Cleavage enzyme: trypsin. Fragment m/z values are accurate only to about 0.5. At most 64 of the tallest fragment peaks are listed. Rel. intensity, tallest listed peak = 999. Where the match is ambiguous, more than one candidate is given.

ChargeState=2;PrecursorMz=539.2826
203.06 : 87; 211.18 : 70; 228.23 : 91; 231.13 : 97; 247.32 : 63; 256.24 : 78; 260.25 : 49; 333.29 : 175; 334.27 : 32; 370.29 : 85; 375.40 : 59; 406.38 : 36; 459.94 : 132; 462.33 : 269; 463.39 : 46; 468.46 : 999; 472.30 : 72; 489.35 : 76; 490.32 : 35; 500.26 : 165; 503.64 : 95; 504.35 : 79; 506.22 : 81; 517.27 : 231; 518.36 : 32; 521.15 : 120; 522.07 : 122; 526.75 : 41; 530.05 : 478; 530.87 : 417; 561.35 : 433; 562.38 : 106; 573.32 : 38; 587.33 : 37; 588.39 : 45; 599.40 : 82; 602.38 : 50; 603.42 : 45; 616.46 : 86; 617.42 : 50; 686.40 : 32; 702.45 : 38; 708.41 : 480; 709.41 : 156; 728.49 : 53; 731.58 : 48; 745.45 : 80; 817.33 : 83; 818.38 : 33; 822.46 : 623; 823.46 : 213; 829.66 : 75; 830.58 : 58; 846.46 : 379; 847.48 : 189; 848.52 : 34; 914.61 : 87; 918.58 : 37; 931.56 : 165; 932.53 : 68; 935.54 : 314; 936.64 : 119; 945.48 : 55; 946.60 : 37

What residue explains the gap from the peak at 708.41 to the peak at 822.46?
The gap comes to 114.05. The residue that fits is asparagine (N), residue mass 114.04.

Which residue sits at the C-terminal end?
Lysine, i.e. K.

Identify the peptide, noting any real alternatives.
AALNFVEGEK 99%

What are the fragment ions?
y3 (333.29), y4 (462.33), y5 (561.35), y6 (708.41), y7 (822.46), y8 (935.54), y8²⁺ (468.46), b3 (256.24), b4 (370.29), b5 (517.27), b6 (616.46), b7 (745.45), b9 (931.56), y8-NH3 (918.58), b5-NH3 (500.26), b6-NH3 (599.40), b7-NH3 (728.49), a3 (228.23), a5 (489.35), a6 (588.39), prec-H2O²⁺ (530.05), y4+i (463.39), b5+i (518.36), y5+i (562.38), y6+i (709.41), y7+i (823.46), b9+i (932.53), y8+i (936.64)

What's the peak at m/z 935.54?
The peak at m/z 935.54 comes from y8, that is, the last 8 residues (LNFVEGEK), charge 1+.

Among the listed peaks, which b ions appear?
b3, b4, b5, b6, b7 and b9.

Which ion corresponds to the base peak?
The ion y8²⁺ gives the peak at m/z 468.46; it corresponds to the last 8 residues (LNFVEGEK), charge 2+.